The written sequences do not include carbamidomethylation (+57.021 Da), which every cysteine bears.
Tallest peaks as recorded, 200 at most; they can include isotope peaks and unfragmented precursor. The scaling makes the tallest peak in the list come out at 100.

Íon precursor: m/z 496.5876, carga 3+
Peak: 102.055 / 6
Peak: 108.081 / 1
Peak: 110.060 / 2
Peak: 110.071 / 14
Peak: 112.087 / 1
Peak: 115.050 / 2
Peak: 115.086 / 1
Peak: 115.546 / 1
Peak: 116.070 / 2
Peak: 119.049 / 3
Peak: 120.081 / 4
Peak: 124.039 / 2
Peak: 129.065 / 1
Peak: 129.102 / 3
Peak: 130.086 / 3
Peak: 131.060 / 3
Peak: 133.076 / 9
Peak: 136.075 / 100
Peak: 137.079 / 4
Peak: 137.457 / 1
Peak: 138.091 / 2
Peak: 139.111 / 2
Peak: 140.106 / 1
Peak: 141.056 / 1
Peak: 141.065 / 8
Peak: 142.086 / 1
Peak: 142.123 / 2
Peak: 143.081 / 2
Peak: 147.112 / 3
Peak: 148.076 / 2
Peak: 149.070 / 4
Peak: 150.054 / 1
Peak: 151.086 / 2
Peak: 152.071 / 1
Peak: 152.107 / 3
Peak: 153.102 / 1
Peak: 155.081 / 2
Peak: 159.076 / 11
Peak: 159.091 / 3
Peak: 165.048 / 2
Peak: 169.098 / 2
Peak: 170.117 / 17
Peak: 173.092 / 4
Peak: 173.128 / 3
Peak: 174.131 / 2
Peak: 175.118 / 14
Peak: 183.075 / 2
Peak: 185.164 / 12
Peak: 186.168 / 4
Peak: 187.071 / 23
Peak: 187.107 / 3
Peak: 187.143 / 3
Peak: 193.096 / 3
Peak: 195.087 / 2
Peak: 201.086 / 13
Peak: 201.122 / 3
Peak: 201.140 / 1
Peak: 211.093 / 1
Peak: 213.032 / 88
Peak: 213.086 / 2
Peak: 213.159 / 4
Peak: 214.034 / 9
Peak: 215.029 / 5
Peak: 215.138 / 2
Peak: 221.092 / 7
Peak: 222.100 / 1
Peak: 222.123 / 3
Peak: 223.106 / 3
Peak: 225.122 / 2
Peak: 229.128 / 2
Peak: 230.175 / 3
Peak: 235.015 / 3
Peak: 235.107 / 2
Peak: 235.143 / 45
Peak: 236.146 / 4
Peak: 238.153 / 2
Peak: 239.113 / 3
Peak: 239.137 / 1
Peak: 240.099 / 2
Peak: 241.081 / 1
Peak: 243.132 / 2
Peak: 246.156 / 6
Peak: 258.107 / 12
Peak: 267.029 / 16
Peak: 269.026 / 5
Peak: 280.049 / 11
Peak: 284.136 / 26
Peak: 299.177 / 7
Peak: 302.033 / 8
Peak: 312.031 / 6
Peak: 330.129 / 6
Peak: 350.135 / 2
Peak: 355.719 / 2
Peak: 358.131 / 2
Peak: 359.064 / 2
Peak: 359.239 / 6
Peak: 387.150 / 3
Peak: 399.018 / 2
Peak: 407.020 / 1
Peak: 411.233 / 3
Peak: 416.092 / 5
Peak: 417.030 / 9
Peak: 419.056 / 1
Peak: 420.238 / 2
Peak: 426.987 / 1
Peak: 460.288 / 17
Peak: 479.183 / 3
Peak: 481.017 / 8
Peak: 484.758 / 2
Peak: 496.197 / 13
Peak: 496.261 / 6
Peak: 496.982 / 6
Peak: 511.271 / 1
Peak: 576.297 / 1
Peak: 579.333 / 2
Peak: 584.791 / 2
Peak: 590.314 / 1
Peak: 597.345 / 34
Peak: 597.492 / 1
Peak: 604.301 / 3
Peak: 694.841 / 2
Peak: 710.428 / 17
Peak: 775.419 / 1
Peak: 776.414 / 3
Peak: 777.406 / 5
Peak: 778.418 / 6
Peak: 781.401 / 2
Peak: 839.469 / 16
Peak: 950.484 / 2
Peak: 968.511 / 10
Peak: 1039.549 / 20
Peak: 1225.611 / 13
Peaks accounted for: 102.055 (immonium E); 110.071 (immonium H); 112.087 (immonium R-NH3); 136.075 (immonium Y); 137.079 (immonium Y iso1); 159.076 (int GE-CO); 173.092 (int EA-CO); 175.118 (y_1); 183.075 (int EA-H2O); 187.071 (int GE); 187.143 (int TL-CO); 193.096 (int YG-CO); 201.086 (int EA); 215.138 (int TL); 221.092 (int YG); 225.122 (int EI-H2O); 229.128 (y_2-NH3); 235.143 (a_2); 236.146 (a_2 iso1); 239.113 (int HT); 240.099 (int GEA-H2O); 243.132 (int EI); 246.156 (y_2); 258.107 (int GEA); 299.177 (y_5^2+); 330.129 (int EAE); 350.135 (int YGE); 355.719 (y_6^2+); 359.239 (y_3); 387.150 (int GEAE); 411.233 (y_7-H2O^2+); 420.238 (y_7^2+); 460.288 (y_4); 484.758 (y_8^2+); 511.271 (y_9-H2O^2+); 579.333 (y_5-H2O); 597.345 (y_5); 604.301 (y_11-H2O^2+); 694.841 (y_12^2+); 710.428 (y_6); 839.469 (y_7); 968.511 (y_8); 1039.549 (y_9); 1225.611 (y_11)
Peptide matches:
#1 VYGEAEEIHTLAR | 99%
Modifications: none | Precursor error: -0.4 ppm | Intensity explained: 52% | Backbone bonds with an ion: 11 of 12 | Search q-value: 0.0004 | Measured neutral mass: 1486.741 Da

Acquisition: Cleaved with trypsin. The data come from Q Exactive. Fragment m/z values are singly charged equivalents where a charge could be assigned, and as recorded otherwise.